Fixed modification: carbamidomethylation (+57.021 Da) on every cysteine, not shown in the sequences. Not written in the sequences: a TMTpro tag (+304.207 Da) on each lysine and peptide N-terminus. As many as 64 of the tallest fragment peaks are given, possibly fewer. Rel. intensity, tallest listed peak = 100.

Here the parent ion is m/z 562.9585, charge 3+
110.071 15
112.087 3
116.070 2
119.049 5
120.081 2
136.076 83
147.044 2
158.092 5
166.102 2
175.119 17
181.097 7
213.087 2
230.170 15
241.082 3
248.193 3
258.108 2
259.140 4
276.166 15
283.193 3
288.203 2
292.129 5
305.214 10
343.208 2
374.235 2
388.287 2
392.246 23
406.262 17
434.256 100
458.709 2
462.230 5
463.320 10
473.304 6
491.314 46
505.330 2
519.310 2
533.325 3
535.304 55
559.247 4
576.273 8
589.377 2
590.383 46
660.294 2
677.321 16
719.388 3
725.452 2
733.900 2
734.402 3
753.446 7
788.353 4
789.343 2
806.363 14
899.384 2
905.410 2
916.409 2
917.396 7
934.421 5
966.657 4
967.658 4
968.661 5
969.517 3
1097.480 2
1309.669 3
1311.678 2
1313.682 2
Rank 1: SVVYQETNGETR (prob. 99%)
PTMs: only the fixed ones
Theoretical neutral mass: 1685.8545 Da
Intensity explained: 55%
Bonds covered: 10 of 11
Species: Homo sapiens
Precursor neutral mass: 1685.854 Da
Peak labels: 112.087 -> Imm-R-NH3 | 136.076 -> Imm-Y | 158.092 -> y1-NH3+ | 175.119 -> y1+ | 258.108 -> internal QE | 259.140 -> y2-NH3+ | 276.166 -> y2+ | 292.129 -> internal YQ | 305.214 -> whole tag | 392.246 -> b1+ | 458.709 -> y8-H2O++ | 462.230 -> y4+ | 463.320 -> a2+ | 473.304 -> b2-H2O+ | 491.314 -> b2+ | 559.247 -> y5-NH3+ | 576.273 -> y5+ | 590.383 -> b3+ | 660.294 -> y6-NH3+ | 677.321 -> y6+ | 725.452 -> a4+ | 753.446 -> b4+ | 788.353 -> y7-H2O+ | 789.343 -> y7-NH3+ | 806.363 -> y7+ | 916.409 -> y8-H2O+ | 917.396 -> y8-NH3+ | 934.421 -> y8+ | 1097.480 -> y9+

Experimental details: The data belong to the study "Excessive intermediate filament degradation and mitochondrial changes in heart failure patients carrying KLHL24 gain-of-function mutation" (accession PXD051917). The material is from Homo sapiens. Digestion enzyme: trypsin. Fragmentation was carried out by HCD, with Orbitrap Exploris 480 as the instrument.